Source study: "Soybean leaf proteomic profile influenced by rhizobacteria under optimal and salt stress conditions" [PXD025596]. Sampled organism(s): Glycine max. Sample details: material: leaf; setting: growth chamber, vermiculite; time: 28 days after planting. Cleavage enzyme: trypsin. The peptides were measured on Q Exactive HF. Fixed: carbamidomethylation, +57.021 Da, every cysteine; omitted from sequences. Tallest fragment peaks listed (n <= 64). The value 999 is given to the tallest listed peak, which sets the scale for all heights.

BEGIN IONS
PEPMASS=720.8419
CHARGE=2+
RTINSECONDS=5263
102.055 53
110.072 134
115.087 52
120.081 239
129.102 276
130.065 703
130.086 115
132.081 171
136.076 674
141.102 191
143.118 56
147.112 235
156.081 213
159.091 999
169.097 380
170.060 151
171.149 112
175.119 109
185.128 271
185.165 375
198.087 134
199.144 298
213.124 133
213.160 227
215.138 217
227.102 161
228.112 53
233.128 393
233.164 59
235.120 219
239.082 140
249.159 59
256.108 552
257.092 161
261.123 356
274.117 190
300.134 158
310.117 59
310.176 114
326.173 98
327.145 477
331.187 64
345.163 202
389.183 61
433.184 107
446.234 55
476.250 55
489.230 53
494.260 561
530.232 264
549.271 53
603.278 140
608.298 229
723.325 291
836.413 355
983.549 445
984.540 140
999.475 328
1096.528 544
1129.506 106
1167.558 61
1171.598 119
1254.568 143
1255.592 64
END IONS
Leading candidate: WSAPYIDNPSYK, probability 0.99
Formula: C68H93N15O20
Theoretical neutral mass: 1439.6721 Da
Mass error: -2.0 ppm
Order taken from the database: W1-S2, P9-S10
Peak labels:
  129.102 y1-H2O
  130.086 y1-NH3
  136.076 immonium Y
  141.102 internal AP-CO
  147.112 y1
  159.091 immonium W
  169.097 internal AP
  233.128 internal PY-CO
  256.108 b2-H2O
  261.123 internal PY
  274.117 b2
  310.176 y2
  327.145 b3-H2O
  476.250 y4-H2O
  489.230 internal PYID
  494.260 y4
  603.278 internal PYIDN
  608.298 y5
  723.325 y6
  836.413 y7
  999.475 y8
  1096.528 y9
  1167.558 y10